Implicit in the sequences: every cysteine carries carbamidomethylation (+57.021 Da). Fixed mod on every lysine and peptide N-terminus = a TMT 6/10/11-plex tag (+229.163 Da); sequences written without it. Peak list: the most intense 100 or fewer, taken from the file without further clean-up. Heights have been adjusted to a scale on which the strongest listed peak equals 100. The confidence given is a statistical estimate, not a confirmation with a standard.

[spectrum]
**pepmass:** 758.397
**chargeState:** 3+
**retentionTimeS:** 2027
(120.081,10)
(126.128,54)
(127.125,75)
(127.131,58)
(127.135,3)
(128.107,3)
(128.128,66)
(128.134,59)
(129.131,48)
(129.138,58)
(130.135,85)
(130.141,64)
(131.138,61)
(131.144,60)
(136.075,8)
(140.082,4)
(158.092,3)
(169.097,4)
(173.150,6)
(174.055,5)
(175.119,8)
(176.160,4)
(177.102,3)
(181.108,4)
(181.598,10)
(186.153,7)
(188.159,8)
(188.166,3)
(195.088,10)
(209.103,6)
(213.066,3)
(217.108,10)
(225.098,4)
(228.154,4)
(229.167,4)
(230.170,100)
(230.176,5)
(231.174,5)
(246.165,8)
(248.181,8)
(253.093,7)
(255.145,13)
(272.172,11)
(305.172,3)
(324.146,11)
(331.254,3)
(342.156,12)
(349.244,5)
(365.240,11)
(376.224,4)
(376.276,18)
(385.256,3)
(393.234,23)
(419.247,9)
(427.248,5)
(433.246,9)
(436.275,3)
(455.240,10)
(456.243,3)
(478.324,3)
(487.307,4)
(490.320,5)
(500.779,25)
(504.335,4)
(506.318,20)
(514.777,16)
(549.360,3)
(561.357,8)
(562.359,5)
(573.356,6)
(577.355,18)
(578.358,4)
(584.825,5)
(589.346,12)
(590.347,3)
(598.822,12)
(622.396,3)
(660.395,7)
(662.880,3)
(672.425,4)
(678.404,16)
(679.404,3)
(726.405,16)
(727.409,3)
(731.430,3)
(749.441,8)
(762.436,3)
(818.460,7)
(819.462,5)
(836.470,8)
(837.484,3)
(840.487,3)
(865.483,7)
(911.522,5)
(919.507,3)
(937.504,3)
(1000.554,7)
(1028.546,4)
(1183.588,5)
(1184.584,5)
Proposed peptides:
  YLATASTMDHARHGFLPR, 99%
Modified residues: only the fixed ones; Elemental formula: C98[13C]4H158N29[15N]O27S; Bond coverage: 12 of 17; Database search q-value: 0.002; Source protein: Myelin basic protein (Mbp, P02688); Neutral mass: 2272.169 Da
Assigned peaks: 120.081 immonium F, 126.128 reporter ion, 127.125 reporter ion, 127.131 reporter ion, 127.135 reporter ion, 128.128 reporter ion, 128.134 reporter ion, 129.131 reporter ion, 129.138 reporter ion, 130.135 reporter ion, 130.141 reporter ion, 131.138 reporter ion, 131.144 reporter ion, 136.075 immonium Y, 158.092 y(1)-NH3, 175.119 y(1), 230.170 whole tag, 231.174 whole tag isotope, 255.145 y(2)-NH3, 272.172 y(2), 342.156 int HGF, 365.240 a(1), 385.256 y(3), 393.234 b(1), 433.246 y(7)-NH3^2, 455.240 int HGFL, 456.243 int HGFL isotope, 478.324 a(2), 506.318 b(2), 549.360 a(3), 577.355 b(3), 578.358 b(3) isotope, 589.346 y(5), 590.347 y(5) isotope, 660.395 b(4)-H2O, 678.404 b(4), 679.404 b(4) isotope, 726.405 y(6), 727.409 y(6) isotope, 731.430 b(5)-H2O, 749.441 b(5), 818.460 b(6)-H2O, 819.462 b(6)-H2O isotope, 836.470 b(6), 865.483 y(7)-NH3, 919.507 b(7)-H2O, 1183.588 b(9), 1184.584 b(9) isotope

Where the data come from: Sample from Rattus norvegicus. Sample conditions: material: whole brain. The digesting enzyme was trypsin. Run on Orbitrap Fusion, fragmented with HCD.